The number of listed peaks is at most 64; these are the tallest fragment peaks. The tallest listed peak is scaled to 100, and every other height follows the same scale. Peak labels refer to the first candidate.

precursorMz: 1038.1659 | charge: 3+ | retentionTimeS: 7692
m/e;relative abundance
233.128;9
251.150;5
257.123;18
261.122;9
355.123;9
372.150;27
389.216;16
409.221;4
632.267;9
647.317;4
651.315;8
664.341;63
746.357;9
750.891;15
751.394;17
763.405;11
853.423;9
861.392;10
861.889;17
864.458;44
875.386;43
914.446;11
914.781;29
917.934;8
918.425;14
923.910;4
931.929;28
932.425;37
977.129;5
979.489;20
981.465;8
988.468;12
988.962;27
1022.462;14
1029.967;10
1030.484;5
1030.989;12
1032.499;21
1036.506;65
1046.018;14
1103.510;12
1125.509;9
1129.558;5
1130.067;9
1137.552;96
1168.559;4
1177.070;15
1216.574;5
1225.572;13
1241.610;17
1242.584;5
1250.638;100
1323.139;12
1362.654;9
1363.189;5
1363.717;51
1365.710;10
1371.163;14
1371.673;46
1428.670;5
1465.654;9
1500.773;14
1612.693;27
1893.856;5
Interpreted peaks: 409.221 y3+; 664.341 y6+; 763.405 y7+; 864.458 y8+; 979.489 y9+; 1036.506 y10+; 1137.552 y11+; 1250.638 y12+; 1363.717 y13+; 1500.773 y14+; 750.891 y14++; 1046.018 y21++; 1103.510 y22++; 1177.070 y23++; 1371.163 y26++; 1428.670 y27++; 257.123 b3+; 372.150 b4+; 632.267 b6+; 1022.462 b9+; 1465.654 b15+; 1612.693 b16+; 875.386 b17++; 931.929 b18++; 988.468 b19++; 647.317 y6-NH3+; 1168.559 y23-NH3++; 1362.654 y26-NH3++; 355.123 b4-NH3+; 1029.967 b20-H2O++; 1030.484 b20-NH3++; 1216.574 b24-NH3++; 1032.499 prec-NH3+++; 233.128 internal PY-CO; 251.150 internal HL; 261.122 internal PY; 389.216 internal PYK; 651.315 internal PYKFD; 751.394 y14++ M+1; 932.425 b18++ M+1; 1030.989 b20-NH3++ M+1
Proposed sequence: NAADPYKFDGGNSAGFHLLTGDTVPASFSR
P(correct): 0.99
PTMs: none
Molecular formula: C138H202N38O45
Precursor error: +2.3 ppm
Cleavages seen: 17 of 29
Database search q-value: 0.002
Peptide ends: one end was not made by the enzyme
Residues whose order the peaks leave open: N1-A3, P5-Y6, G10-G15, P25-S27, F28-R30

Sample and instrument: Material from Arabidopsis thaliana was analysed. Experimental condition: strain: Col-0; material: flower buds. Proteolysis was carried out with trypsin. MS instrument: Q Exactive.